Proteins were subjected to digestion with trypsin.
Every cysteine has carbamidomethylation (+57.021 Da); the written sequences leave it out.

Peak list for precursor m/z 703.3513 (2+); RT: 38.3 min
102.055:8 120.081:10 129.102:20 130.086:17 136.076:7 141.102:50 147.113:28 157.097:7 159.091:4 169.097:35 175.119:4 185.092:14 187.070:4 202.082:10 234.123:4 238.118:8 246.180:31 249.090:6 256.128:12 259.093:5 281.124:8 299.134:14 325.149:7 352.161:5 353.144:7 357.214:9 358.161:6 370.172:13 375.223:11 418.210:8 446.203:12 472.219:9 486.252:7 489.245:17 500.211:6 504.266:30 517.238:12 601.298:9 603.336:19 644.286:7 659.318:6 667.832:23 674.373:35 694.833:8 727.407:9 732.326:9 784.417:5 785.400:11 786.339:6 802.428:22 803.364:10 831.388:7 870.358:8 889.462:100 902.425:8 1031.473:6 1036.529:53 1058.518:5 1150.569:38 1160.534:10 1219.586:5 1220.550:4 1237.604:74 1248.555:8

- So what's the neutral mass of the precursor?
  From (m/z − 1.00728) × 2 we get 1404.688 Da.

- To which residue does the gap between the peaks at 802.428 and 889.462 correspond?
  That is a gap of 87.034, so it matches serine (S) (residue mass 87.032).

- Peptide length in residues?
  It contains 13 residues.

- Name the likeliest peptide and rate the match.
  APSNFSQAVEEVK (99%)

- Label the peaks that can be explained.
  147.113 (y1 +K) | 246.180 (y2 +V) | 375.223 (y3 +E) | 504.266 (y4 +E) | 603.336 (y5 +V) | 674.373 (y6 +A) | 802.428 (y7 +Q) | 889.462 (y8 +S) | 1036.529 (y9 +F) | 1150.569 (y10 +N) | 1237.604 (y11 +S) | 667.832 (y12 2+ +P) | 169.097 (b2 +AP) | 256.128 (b3 +S) | 370.172 (b4 +N) | 517.238 (b5 +F) | 732.326 (b7 +SQ) | 803.364 (b8 +A) | 902.425 (b9 +V) | 1031.473 (b10 +E) | 129.102 (y1-H2O) | 130.086 (y1-NH3) | 357.214 (y3-H2O) | 486.252 (y4-H2O) | 784.417 (y7-H2O) | 785.400 (y7-NH3) | 1219.586 (y11-H2O) | 659.318 (y12-NH3 2+) | 238.118 (b3-H2O) | 352.161 (b4-H2O) | 353.144 (b4-NH3) | 500.211 (b5-NH3) | 786.339 (b8-NH3) | 141.102 (a2) | 489.245 (a5) | 694.833 (prec-NH3 2+) | 157.097 (internal-PS-CO) | 185.092 (internal-PS) | 202.082 (internal-SN) | 259.093 (internal-EE) | 281.124 (internal-PSN-H2O) | 299.134 (internal-PSN) | 358.161 (internal-VEE) | 446.203 (internal-PSNF) | 102.055 (Imm-E) | 120.081 (Imm-F)

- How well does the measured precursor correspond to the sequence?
  That is an error of -0.3 ppm, since the calculated m/z is 703.3515.

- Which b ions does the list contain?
  b2, b3, b4, b5, b7, b8, b9 and b10.